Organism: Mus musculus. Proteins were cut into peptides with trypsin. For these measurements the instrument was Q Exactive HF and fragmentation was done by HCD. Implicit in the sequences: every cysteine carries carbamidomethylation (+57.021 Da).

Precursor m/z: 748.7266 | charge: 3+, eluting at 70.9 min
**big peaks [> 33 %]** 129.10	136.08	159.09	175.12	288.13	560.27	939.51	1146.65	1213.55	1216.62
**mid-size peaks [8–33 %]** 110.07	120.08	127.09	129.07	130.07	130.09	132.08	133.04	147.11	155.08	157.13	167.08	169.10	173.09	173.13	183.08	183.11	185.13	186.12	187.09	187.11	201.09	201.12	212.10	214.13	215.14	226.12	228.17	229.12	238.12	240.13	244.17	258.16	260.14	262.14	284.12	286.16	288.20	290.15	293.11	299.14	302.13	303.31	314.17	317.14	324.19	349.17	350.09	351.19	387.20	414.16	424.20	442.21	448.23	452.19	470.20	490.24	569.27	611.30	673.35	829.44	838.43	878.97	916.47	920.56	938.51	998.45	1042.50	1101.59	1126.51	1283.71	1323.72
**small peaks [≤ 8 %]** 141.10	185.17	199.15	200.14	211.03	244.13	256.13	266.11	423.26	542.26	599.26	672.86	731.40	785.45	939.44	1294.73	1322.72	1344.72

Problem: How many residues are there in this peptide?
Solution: Peptide length = 21 residues.

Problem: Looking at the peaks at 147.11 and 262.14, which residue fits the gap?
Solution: The spacing of 115.03 matches aspartate (D), whose residue mass is 115.03.

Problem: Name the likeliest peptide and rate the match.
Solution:
1. EATWVVDVKN[Deamidated]GKGSVLPNSDK 99%

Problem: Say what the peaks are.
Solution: y1 at 147.11 | y2 at 262.14 | y3 at 349.17 | y5 at 560.27 | y6 at 673.35 | y9 at 916.47 | y11 at 1101.59 | y12 at 1216.62 | y13 at 1344.72 | y13^2 at 672.86 | y16^2 at 829.44 | y17^2 at 878.97 | b2 at 201.09 | b3 at 302.13 | y1-18 at 129.10 | y1-17 at 130.09 | y2-18 at 244.13 | y5-18 at 542.26 | b2-18 at 183.08 | b3-18 at 284.12 | b4-18 at 470.20 | b5-18 at 569.27 | a2 at 173.09 | int(VVD) at 314.17 | int(TWV) at 387.20 | int(PNSD) at 414.16 | Imm-W at 159.09

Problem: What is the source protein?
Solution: Sterol carrier protein 2 (Scp2, P32020), residues 471 to 491.

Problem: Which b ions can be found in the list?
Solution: b2 and b3.

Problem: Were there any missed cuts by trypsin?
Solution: Total missed: 2 (after K9 and K12).

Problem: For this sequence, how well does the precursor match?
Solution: The calculated m/z is 748.7217, so the error is +6.5 ppm.